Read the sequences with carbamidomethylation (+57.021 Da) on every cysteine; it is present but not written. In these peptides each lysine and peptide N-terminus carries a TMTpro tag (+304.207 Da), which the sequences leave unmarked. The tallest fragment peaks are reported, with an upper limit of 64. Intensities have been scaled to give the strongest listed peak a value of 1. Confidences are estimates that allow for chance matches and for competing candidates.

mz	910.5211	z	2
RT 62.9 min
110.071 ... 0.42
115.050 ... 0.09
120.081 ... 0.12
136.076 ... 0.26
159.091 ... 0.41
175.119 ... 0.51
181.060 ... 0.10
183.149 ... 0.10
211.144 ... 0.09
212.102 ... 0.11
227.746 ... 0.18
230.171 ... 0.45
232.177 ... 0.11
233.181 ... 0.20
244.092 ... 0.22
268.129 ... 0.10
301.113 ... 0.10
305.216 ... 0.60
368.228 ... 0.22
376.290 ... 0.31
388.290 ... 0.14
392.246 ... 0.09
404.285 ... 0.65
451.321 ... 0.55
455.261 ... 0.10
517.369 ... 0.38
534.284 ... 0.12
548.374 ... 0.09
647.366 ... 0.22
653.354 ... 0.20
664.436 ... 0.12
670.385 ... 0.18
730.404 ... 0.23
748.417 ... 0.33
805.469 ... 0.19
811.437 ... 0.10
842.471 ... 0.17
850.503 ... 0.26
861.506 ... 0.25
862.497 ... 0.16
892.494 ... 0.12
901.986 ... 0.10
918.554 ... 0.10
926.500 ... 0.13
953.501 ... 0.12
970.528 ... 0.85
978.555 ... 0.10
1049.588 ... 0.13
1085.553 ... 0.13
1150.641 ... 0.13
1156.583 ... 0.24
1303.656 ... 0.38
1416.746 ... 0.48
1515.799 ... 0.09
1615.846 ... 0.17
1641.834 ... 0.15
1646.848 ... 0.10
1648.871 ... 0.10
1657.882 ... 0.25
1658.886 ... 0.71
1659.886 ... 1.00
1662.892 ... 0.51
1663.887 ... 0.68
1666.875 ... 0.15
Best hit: VLFADQATPTSPIR
Certainty: high, 99%
Alternative assignments: none
Molecular formula: C76[13C]7H135N19[15N]2O24; Theoretical neutral mass: 1819.0164 Da; Precursor mass error: +6.2 ppm; Observed mass: 1819.028 Da
Labelled peaks: 120.081 = imm(F), 175.119 = y1+, 305.216 = intact tag, 368.228 = y3-NH3+, 376.290 = a1+, 404.285 = b1+, 455.261 = y4-NH3+, 517.369 = b2+, 534.284 = y10-H2O++, 653.354 = y6-NH3+, 664.436 = b3+, 670.385 = y6+, 842.471 = y8+, 850.503 = b5+, 901.986 = precursor-NH3++, 953.501 = y9-NH3+, 970.528 = y9+, 978.555 = b6+, 1049.588 = b7+, 1085.553 = y10+, 1150.641 = b8+, 1156.583 = y11+, 1303.656 = y12+, 1416.746 = y13+, 1515.799 = b12-NH3+

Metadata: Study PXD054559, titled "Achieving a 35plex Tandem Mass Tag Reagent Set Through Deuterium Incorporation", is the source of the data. Organism: Homo sapiens. Sample conditions: material: cells. The protease here was trypsin. Fragmentation method: HCD.